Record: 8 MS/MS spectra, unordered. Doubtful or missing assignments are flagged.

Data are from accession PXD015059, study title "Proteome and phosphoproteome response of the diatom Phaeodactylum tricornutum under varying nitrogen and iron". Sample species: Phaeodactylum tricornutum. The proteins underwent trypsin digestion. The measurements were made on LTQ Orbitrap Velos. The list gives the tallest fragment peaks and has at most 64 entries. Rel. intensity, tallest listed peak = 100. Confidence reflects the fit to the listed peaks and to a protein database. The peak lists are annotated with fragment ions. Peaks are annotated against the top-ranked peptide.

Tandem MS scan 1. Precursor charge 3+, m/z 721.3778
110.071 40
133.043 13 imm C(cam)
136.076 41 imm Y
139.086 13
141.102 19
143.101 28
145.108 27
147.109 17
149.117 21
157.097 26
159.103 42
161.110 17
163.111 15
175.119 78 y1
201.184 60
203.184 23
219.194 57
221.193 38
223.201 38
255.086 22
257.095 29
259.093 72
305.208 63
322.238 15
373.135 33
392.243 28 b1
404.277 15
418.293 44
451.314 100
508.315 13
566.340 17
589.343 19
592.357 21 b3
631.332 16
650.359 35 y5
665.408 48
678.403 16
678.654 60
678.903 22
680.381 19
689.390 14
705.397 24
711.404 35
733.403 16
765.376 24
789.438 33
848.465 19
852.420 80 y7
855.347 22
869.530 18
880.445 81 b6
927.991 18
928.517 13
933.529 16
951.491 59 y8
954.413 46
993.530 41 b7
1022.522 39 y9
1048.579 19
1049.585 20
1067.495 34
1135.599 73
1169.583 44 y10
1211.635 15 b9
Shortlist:
- [+304.2054]-SVTAGC[+57.0215]IFAVSDYLAQR (confidence 0.99)
Modified residues: an iTRAQ 8-plex tag on the N-terminus and carbamidomethylation on C6; Explained intensity: 27%; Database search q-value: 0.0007; Protein's organism: Phaeodactylum tricornutum

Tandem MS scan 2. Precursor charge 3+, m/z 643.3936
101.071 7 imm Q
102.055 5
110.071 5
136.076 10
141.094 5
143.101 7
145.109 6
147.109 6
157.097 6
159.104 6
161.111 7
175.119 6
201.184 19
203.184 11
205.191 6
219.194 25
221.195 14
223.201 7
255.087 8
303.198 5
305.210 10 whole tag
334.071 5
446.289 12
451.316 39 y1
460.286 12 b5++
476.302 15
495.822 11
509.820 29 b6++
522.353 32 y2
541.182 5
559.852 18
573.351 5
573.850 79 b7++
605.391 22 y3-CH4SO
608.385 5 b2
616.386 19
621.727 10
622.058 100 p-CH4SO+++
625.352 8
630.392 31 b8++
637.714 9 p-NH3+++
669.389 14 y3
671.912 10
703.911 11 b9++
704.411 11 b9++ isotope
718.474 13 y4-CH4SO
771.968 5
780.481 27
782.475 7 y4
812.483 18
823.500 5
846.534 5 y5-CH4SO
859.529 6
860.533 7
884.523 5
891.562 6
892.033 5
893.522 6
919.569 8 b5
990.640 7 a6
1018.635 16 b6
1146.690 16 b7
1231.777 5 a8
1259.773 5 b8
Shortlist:
- [+304.2054]-FRPTIVQLM[+15.9949]AK[+304.2054] (confidence 0.99)
Modified residues: an iTRAQ 8-plex tag on the N-terminus, oxidation on M9 and an iTRAQ 8-plex tag on K11; Explained intensity: 57%; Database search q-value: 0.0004; Protein's organism: Phaeodactylum tricornutum

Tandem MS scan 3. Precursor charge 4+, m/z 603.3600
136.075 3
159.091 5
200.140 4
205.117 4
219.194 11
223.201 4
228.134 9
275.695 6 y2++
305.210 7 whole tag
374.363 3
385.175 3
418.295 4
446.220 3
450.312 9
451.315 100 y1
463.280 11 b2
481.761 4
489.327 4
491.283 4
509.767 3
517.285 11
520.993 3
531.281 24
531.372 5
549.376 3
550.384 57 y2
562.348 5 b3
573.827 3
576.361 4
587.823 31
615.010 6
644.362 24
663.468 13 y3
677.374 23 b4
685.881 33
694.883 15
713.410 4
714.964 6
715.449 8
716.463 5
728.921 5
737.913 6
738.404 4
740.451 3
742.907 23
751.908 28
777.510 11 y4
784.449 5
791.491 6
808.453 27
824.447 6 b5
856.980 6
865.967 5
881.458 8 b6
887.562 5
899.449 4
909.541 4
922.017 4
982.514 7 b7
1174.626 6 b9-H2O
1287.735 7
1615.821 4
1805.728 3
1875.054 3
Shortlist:
- [+304.2054]-SAVDFGTPLLTNLNLVK[+304.2054] (confidence 0.99)
Modified residues: an iTRAQ 8-plex tag on the N-terminus and an iTRAQ 8-plex tag on K17; Explained intensity: 39%; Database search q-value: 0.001; Protein's organism: Phaeodactylum tricornutum

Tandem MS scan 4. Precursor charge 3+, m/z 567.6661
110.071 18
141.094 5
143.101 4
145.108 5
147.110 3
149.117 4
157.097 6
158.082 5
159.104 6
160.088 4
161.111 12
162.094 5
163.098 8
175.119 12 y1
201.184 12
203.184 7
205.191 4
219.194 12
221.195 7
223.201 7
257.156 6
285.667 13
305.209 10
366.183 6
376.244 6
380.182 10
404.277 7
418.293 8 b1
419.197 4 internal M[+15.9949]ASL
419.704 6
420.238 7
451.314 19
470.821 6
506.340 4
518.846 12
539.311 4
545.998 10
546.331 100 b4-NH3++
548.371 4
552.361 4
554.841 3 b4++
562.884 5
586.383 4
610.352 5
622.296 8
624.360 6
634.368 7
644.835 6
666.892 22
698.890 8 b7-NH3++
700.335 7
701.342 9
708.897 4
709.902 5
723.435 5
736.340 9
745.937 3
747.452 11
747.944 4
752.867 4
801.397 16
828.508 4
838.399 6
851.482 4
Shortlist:
- [+304.2054]-LK[+304.2054]EEM[+15.9949]ASLR (confidence 0.90)
Modified residues: an iTRAQ 8-plex tag on the N-terminus, an iTRAQ 8-plex tag on K2 and oxidation on M5; Explained intensity: 24%; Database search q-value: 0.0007; Protein's organism: Phaeodactylum tricornutum

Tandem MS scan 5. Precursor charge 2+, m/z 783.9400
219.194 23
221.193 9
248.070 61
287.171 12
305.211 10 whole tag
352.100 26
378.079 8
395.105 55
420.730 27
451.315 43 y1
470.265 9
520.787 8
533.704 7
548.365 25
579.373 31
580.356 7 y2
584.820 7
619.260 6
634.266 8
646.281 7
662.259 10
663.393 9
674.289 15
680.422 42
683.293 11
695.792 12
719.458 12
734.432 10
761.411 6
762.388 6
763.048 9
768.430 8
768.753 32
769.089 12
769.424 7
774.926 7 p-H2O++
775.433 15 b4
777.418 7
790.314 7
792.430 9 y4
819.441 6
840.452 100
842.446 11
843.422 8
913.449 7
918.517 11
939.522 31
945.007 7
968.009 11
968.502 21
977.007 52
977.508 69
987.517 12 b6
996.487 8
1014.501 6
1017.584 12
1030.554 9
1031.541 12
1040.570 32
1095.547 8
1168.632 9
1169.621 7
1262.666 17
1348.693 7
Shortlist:
- [+304.2054]-GLWNPDEK[+304.2054] (confidence 0.60)

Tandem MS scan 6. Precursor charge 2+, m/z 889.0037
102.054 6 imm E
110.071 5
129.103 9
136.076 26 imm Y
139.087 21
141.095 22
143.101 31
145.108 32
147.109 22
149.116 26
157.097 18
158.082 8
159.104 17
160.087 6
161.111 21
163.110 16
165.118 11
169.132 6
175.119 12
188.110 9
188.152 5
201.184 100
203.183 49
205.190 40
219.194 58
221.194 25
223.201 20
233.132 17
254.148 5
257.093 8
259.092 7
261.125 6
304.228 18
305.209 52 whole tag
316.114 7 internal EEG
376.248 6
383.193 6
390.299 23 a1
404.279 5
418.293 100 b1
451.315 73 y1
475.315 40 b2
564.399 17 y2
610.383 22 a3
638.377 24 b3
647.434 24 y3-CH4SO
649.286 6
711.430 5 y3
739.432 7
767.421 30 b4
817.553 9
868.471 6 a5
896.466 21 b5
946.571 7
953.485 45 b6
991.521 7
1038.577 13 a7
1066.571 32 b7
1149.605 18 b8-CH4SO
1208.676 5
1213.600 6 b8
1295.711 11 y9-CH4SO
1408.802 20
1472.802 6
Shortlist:
- [+304.2054]-IGYEEGLM[+15.9949]IK[+304.2054] (confidence 0.99)
Modified residues: an iTRAQ 8-plex tag on the N-terminus, oxidation on M8 and an iTRAQ 8-plex tag on K10; Explained intensity: 45%; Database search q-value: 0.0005; Protein's organism: Phaeodactylum tricornutum

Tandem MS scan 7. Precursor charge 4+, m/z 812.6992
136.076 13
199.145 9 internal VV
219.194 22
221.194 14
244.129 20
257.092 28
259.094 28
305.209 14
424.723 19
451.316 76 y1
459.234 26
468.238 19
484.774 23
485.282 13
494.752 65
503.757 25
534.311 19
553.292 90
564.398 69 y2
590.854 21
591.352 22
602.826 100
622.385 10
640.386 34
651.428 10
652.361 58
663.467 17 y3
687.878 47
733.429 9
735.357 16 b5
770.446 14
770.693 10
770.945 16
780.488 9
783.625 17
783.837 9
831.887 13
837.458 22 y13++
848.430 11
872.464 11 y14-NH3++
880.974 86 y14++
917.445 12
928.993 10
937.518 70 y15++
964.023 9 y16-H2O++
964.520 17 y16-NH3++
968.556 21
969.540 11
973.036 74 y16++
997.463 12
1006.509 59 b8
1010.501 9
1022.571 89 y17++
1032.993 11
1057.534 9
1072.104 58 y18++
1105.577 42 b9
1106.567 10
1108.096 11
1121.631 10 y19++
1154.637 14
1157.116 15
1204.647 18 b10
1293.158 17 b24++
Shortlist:
- [+304.2054]-GSGDNLSAVVVALSNSAEHLSSGQVLK[+304.2054] (confidence 0.99)
Modified residues: an iTRAQ 8-plex tag on the N-terminus and an iTRAQ 8-plex tag on K27; Explained intensity: 44%; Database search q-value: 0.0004; Protein's organism: Phaeodactylum tricornutum

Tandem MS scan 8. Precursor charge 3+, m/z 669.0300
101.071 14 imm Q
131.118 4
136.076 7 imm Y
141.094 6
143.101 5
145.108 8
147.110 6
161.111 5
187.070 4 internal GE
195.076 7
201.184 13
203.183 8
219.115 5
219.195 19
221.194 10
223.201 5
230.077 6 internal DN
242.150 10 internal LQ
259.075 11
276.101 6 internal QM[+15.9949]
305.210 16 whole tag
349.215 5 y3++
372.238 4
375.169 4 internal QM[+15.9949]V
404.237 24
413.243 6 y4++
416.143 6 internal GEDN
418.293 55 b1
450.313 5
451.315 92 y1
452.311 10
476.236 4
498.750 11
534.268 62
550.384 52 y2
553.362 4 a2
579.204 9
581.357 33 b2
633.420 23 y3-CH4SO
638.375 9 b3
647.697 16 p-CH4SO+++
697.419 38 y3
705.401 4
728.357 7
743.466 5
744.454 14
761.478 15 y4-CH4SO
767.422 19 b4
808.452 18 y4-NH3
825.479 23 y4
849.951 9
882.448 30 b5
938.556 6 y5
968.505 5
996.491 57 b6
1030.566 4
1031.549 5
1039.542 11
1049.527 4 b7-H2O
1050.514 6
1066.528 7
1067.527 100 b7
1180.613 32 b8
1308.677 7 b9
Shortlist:
- [+304.2054]-LYGEDNALQM[+15.9949]VK[+304.2054] (confidence 0.99)
Modified residues: an iTRAQ 8-plex tag on the N-terminus, oxidation on M10 and an iTRAQ 8-plex tag on K12; Explained intensity: 69%; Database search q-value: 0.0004; Protein's organism: Phaeodactylum tricornutum